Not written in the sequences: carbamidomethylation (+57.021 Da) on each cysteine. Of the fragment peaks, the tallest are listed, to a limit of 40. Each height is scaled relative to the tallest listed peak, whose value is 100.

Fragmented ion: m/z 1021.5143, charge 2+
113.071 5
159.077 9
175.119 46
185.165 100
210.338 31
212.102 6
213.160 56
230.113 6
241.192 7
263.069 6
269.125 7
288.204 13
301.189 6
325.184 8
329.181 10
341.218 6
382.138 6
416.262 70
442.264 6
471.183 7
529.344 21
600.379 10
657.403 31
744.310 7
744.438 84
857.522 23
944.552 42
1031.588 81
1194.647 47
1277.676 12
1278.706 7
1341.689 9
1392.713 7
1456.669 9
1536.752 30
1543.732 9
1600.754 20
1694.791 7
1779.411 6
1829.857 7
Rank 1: VIAGTGSDM(ox)YSSISGAIGALR - 99%
Molecular formula: C86H144N24O31S | Precursor mass error: -0.5 ppm | Neutral mass: 2041.014 Da | Residues the ladder does not order: V1-I2, A3-G4, S7-D8, G18-A19
Ion assignments: 175.12 y1+, 288.20 y2+, 416.26 y4+, 529.34 y5+, 600.38 y6+, 657.40 y7+, 744.44 y8+, 857.52 y9+, 944.55 y10+, 1031.59 y11+, 1194.65 y12+, 1341.69 y13+, 1543.73 y15+, 1600.75 y16+, 1829.86 y19+, 213.16 b2+, 341.22 b4+, 442.26 b5+, 1392.71 y14-CH4SO+, 185.17 a2+, 159.08 int(GT), 212.10 int(AGT-H2O), 230.11 int(AGT), 263.07 int(DM(ox)), 329.18 int(ISGA)

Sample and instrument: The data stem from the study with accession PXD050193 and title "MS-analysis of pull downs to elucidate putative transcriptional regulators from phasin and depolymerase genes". Biological source: Cupriavidus necator H16. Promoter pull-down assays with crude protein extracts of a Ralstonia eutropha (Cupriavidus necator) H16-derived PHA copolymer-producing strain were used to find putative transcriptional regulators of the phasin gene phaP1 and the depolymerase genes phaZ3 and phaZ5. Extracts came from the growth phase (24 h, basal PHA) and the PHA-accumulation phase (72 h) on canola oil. Recorded for this sample: strain: Re2058/pCB113 (derived from H16); material: promoter pull-down eluate from crude protein extract; medium: mineral salts medium with canola oil and urea; treatment: promoter DNA pull-down. Protease: trypsin. Measurements were performed with Q Exactive HF as the instrument. Charge deconvolution was applied to those fragments whose charge was readable.